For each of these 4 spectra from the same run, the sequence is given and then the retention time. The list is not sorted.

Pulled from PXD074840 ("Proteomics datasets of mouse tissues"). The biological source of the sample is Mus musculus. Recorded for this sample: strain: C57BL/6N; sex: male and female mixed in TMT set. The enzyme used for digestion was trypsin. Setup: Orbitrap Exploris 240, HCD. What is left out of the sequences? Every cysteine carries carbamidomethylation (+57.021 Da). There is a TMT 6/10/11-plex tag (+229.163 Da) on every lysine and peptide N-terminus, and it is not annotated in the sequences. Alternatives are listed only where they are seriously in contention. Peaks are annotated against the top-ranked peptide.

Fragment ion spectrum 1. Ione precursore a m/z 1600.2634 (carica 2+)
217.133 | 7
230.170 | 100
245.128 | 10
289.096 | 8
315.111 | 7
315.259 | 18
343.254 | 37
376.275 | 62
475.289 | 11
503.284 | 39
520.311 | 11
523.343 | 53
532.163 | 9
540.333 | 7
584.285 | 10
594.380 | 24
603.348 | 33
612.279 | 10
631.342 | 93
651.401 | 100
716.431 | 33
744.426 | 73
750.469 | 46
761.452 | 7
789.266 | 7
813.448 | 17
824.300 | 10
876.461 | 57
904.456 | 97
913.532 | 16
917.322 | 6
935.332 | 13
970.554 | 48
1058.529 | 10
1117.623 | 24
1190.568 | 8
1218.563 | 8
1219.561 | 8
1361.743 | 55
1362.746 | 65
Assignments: y1 = 376.275 | y2 = 523.343 | y3 = 594.380 | y4 = 651.401 | y5 = 750.469 | y6 = 913.532 | y7 = 970.554 | y8 = 1117.623 | y10 = 1361.743 | b1 = 343.254 | b2 = 503.284 | b3 = 631.342 | b4 = 744.426 | b5 = 904.456 | b7 = 1058.529 | b8 = 1218.563 | a1 = 315.259 | a2 = 475.289 | a3 = 603.348 | a4 = 716.431 | a5 = 876.461 | a8 = 1190.568 | int(PF-CO) = 217.133 | int(PF) = 245.128 | int(CQ) = 289.096 | int(CPG) = 315.111 | int(PGCGC) = 532.163 | int(PFFGY) = 612.279 | whole tag = 230.170 | b8+i = 1219.561 | y10+i = 1362.746
Plausible peptides:
1. LCQLCPGCGCSSTQPFFGYVGAFK: 0.99
RT (min): 72.1

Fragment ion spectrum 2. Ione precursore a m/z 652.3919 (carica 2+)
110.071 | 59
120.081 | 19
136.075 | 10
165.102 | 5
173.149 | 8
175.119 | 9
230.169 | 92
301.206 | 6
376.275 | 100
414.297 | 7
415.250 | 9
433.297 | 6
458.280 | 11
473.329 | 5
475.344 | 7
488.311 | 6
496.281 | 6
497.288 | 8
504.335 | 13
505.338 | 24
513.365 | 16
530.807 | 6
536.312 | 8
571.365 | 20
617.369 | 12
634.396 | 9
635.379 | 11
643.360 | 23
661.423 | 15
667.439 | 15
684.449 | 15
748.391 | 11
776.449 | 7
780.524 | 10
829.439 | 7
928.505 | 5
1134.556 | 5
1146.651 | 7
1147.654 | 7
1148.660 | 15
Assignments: y1 = 376.275 | y2 = 475.344 | y3 = 661.423 | y4 = 776.449 | b1 = 301.206 | b2 = 415.250 | b4 = 643.360 | b5 = 829.439 | b6 = 928.505 | whole tag = 230.169
Plausible peptides:
1. ANIDWVK: 0.99
RT (min): 48.8

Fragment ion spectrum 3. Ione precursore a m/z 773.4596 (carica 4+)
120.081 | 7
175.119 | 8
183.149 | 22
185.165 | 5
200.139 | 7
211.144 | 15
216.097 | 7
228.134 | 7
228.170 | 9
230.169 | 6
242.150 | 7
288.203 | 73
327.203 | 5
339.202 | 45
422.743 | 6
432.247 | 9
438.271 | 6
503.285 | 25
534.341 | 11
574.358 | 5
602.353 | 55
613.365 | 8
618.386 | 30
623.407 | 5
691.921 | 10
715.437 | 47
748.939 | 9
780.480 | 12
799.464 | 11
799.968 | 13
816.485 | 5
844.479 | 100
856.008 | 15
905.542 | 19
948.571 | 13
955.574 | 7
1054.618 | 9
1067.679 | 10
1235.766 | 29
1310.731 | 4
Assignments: y1 = 175.119 | y2 = 288.203 | y5 = 613.365 | y7 = 1067.679 | y7²⁺ = 534.341 | y9 = 1235.766 | y9²⁺ = 618.386 | y10²⁺ = 691.921 | y11²⁺ = 748.939 | y12²⁺ = 799.464 | y13²⁺ = 856.008 | y14²⁺ = 905.542 | b2 = 432.247 | b3 = 503.285 | b4 = 602.353 | b5 = 715.437 | b6 = 844.479 | b8 = 1054.618 | a4 = 574.358 | a6 = 816.485 | int(PL-CO) = 183.149 | int(QV-CO) = 200.139 | int(PL) = 211.144 | int(TN) = 216.097 | int(QV) = 228.134 | int(LQ) = 242.150 | int(QVV) = 327.203 | int(PLQ) = 339.202 | int(PLQV) = 438.271 | int(PAPK) = 623.407 | int(PKPLD) = 780.480 | immonium F = 120.081 | whole tag = 230.169 | y12²⁺+i = 799.968
Plausible peptides:
1. AMAVLEPLQVVITNFPAPKPLDIR: 0.99
RT (min): 91.7

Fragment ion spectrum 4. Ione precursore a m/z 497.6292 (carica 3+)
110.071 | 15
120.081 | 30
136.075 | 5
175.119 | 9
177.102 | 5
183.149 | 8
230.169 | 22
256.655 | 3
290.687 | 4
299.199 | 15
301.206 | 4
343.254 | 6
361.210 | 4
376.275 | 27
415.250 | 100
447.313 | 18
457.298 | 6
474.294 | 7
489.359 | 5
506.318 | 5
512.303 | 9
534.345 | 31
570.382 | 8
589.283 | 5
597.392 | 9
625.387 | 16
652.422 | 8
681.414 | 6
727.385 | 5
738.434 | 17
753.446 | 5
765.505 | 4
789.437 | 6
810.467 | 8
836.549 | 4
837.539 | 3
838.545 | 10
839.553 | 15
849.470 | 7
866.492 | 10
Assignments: y1 = 376.275 | y2 = 447.313 | y3 = 534.345 | y4 = 681.414 | y5 = 738.434 | y6 = 866.492 | b1 = 301.206 | b2 = 415.250 | b3 = 512.303 | b4 = 625.387 | b5 = 753.446 | b6 = 810.467 | y5-NH3²⁺ = 361.210 | y6-NH3 = 849.470 | a4 = 597.392 | immonium F = 120.081 | whole tag = 230.169
Plausible peptides:
1. ANPIQGFSAK: 0.99
RT (min): 45.6